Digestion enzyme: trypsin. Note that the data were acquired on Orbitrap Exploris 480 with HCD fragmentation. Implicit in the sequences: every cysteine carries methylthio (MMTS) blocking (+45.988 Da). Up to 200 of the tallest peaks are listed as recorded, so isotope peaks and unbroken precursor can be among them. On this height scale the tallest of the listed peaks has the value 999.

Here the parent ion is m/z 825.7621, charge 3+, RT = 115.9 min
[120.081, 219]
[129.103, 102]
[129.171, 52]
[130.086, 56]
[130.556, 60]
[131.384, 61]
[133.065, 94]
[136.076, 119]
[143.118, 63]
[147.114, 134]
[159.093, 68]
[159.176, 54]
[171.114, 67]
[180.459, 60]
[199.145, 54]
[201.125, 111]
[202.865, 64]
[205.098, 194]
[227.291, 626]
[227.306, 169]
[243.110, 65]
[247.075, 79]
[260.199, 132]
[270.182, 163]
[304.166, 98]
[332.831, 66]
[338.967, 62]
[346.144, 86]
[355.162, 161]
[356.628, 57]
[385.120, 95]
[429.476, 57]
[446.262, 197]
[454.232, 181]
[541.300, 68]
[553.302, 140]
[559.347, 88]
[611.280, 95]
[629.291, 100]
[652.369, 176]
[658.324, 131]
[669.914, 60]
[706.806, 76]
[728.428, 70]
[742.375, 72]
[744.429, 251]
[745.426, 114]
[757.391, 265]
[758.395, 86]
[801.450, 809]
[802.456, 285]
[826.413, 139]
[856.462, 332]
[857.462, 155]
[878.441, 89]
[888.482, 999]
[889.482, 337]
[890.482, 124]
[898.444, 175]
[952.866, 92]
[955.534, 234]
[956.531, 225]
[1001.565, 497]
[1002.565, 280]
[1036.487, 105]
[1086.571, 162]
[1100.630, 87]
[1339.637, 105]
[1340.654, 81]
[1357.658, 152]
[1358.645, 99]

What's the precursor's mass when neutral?
2474.264 Da, i.e. (m/z − 1.00728) × 3.

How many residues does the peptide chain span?
25 residues long.

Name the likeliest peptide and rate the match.
FGVPEQVVVMDSSVLSGGGALGELK (firm, 99%)

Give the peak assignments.
888.482: y10
801.450: y9
1001.565: y11
889.482: y10 13C
856.462: b8
802.456: y9 13C
1002.565: y11 13C
757.391: b7
744.429: y8
955.534: b9
956.531: b9 13C
120.081: immonium F
446.262: y4
205.098: b2
454.232: int(VPEQ)
652.369: int(PEQVVV)
1086.571: b10
355.162: int(PEQ)
857.462: b8 13C
1357.658: b13-H2O
553.302: int(PEQVV)
147.114: y1
260.199: y2
658.324: b6
890.482: y10 13C2
201.125: int(LS)
129.103: y1-H2O
304.166: b3
559.347: y5
1100.630: y12
346.144: int(VMD)
758.395: b7 13C
247.075: int(MD)
171.114: int(LG)
243.110: int(GGGA)
143.118: int(LG-CO)
130.086: y1-NH3
199.145: int(VV)

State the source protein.
Inositol-tetrakisphosphate 1-kinase 1 (ITPK1, Q9SBA5), residues 115 to 139.

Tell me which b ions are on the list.
b2, b3, b6, b7, b8, b9 and b10.

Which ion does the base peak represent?
At m/z 888.482: y10, corresponding to the last 10 residues (SGGGALGELK), charge 1+.